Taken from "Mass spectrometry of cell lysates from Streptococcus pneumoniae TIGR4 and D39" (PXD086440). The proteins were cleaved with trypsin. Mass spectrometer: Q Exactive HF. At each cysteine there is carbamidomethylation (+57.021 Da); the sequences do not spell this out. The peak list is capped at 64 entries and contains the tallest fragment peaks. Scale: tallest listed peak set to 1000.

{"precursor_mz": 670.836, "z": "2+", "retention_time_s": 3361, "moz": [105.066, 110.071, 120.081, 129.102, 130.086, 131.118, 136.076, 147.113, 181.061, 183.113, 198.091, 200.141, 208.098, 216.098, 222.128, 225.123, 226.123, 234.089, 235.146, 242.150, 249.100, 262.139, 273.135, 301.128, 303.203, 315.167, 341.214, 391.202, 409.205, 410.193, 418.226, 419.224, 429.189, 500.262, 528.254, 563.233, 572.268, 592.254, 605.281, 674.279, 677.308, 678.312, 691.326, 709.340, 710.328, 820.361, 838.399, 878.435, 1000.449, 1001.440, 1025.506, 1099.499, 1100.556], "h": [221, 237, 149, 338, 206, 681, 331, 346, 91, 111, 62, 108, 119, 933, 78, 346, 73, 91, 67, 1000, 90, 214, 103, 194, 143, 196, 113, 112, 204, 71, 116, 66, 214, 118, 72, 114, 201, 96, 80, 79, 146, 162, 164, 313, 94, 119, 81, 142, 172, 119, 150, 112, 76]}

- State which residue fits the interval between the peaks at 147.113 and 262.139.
  Subtraction gives 115.026, which matches the residue mass of aspartate (D) (115.027).

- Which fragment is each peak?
  147.11 (y1 +K), 262.14 (y2 +D), 409.21 (y3 +F), 572.27 (y4 +Y), 709.34 (y5 +H), 1000.45 (y7 +YQ), 1099.50 (y8 +V), 242.15 (b2 +LQ), 341.21 (b3 +V), 129.10 (y1-H2O), 130.09 (y1-NH3), 391.20 (y3-H2O), 691.33 (y5-H2O), 820.36 (y6-NH3), 410.19 (y6-H2O^2), 605.28 (y9-H2O^2), 225.12 (b2-NH3), 273.14 (int. HY-CO), 301.13 (int. HY), 429.19 (int. YQH), 528.25 (int. VYQH), 592.25 (int. YQHY), 110.07 (immonium H), 120.08 (immonium F), 136.08 (immonium Y)

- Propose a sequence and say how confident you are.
  LQVYQHYFDK
Confidence: 99%
Likely co-fragmented peptide: SQVFSISGDDGVK, charge 2, m/z 669.83; its peaks: 216.10 (b2), 303.20 (y3), 315.17 (b3), 418.23 (y4), 677.31 (y7)